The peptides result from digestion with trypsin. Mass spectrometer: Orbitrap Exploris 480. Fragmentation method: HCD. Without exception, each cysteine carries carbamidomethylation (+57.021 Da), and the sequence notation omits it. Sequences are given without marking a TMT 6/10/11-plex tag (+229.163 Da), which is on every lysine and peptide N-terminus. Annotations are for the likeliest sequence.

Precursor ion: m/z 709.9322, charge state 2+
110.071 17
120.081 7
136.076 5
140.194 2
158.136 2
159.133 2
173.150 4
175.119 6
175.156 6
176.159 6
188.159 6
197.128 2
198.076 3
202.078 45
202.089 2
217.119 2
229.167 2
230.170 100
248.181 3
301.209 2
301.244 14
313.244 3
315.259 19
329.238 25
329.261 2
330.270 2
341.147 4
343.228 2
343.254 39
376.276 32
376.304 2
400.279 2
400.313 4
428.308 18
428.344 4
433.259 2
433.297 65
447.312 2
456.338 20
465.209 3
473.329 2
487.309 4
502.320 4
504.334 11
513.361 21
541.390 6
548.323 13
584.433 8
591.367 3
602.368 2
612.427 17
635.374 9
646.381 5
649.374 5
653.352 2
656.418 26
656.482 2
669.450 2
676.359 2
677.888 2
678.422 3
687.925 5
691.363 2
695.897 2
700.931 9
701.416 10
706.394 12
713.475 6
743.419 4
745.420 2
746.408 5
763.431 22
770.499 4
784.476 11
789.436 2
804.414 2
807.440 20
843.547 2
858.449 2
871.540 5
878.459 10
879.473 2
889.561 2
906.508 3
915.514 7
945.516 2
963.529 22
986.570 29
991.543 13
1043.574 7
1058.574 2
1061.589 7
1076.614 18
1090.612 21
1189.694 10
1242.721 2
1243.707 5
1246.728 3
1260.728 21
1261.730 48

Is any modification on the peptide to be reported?
Affirmative: deamidation on N8.

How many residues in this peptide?
It contains 10 residues.

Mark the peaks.
376.28 y1; 433.30 y2; 548.32 y3; 649.37 y4; 706.39 y5; 807.44 y6; 906.51 y7; 963.53 y8; 1076.61 y9; 343.25 b1; 456.34 b2; 513.36 b3; 612.43 b4; 713.48 b5; 770.50 b6; 871.54 b7; 986.57 b8; 789.44 y6-H2O; 945.52 y8-H2O; 315.26 a1; 428.34 a2; 584.43 a4; 843.55 a7; 700.93 parent-H2O++; 701.42 parent-NH3++; 230.17 whole tag

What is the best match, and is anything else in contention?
{"LIGVTGTN(deam)GK": 0.99}

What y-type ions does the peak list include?
y1, y2, y3, y4, y5, y6, y7, y8 and y9.

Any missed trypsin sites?
No site was missed.